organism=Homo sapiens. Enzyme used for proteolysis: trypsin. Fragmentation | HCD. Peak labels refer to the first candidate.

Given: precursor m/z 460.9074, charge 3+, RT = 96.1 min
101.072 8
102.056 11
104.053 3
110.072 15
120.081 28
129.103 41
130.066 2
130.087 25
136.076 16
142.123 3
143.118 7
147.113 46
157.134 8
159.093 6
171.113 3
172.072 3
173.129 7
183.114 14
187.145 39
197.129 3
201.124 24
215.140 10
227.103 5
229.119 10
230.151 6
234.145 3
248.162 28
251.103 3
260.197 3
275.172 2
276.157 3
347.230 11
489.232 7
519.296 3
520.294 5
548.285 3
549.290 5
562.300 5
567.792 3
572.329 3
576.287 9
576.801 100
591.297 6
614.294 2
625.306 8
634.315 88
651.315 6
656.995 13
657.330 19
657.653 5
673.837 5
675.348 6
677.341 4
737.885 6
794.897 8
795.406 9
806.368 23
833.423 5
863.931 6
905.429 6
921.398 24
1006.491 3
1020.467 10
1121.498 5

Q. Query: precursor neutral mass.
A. From (m/z − 1.00728) × 3 we get 1379.700 Da.

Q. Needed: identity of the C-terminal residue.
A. K, that is, lysine.

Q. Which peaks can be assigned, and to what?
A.
102.056: imm E
129.103: y1-18
130.087: y1-17
136.076: imm Y
147.113: y1
201.124: a2
229.119: b2
230.151: y2-18
248.162: y2
347.230: y3
548.285: b4
562.300: int. YRLE
567.792: y9-18(2+)
576.801: y9(2+)
591.297: y5
625.306: y10-18(2+)
634.315: y10(2+)
833.423: y7

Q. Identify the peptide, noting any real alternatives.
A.
1) LDYRLEEDVTK (0.99)

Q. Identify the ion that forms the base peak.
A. That's y9(2+) at m/z 576.801, in other words the last 9 residues (YRLEEDVTK), charge 2+.

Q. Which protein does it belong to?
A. N-acyl-phosphatidylethanolamine-hydrolyzing phospholipase D (NAPEPLD, Q6IQ20), residues 46 to 56.

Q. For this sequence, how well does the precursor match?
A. Compared with the calculated m/z (460.9050), the error amounts to +5.1 ppm.

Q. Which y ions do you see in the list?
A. y1, y2, y3, y5, y7, y9 and y10.